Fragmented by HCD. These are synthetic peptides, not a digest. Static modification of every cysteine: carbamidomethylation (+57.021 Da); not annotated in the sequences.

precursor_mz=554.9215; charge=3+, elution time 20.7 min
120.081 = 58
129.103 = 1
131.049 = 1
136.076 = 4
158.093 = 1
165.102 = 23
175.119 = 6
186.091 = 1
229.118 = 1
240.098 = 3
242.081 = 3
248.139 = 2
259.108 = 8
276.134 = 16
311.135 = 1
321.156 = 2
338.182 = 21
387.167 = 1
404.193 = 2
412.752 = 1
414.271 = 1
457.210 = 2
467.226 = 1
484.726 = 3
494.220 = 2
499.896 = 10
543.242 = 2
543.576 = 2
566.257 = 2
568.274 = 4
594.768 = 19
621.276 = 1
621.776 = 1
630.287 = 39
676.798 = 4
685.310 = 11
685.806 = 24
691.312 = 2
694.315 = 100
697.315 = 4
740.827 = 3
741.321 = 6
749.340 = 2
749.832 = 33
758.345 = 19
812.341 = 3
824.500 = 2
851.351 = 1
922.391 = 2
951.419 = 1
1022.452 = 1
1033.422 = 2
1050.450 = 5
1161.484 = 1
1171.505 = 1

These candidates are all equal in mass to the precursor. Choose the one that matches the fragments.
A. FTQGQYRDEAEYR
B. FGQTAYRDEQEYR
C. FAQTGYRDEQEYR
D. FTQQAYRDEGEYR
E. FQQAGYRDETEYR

Candidate E. The counts of b and y ions that match are 4 for A, 4 for B, 4 for C, 4 for D and 14 for E.

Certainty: secure
Peaks accounted for: 120.081 (immonium F) | 136.076 (immonium Y) | 158.093 (y_1-NH3) | 175.119 (y_1) | 248.139 (a_2) | 259.108 (b_2-NH3) | 276.134 (b_2) | 321.156 (y_2-NH3) | 338.182 (y_2) | 387.167 (b_3-NH3) | 404.193 (b_3) | 467.226 (y_3) | 484.726 (y_7(2+)) | 566.257 (y_8(2+)) | 568.274 (y_4) | 594.768 (y_9(2+)) | 621.276 (y_10-H2O(2+)) | 621.776 (y_10-NH3(2+)) | 630.287 (y_10(2+)) | 685.310 (y_11-H2O(2+)) | 685.806 (y_11-NH3(2+)) | 694.315 (y_11(2+)) | 697.315 (y_5) | 749.340 (y_12-H2O(2+)) | 749.832 (y_12-NH3(2+)) | 758.345 (y_12(2+)) | 812.341 (y_6) | 951.419 (y_7-NH3) | 1171.505 (y_9-NH3)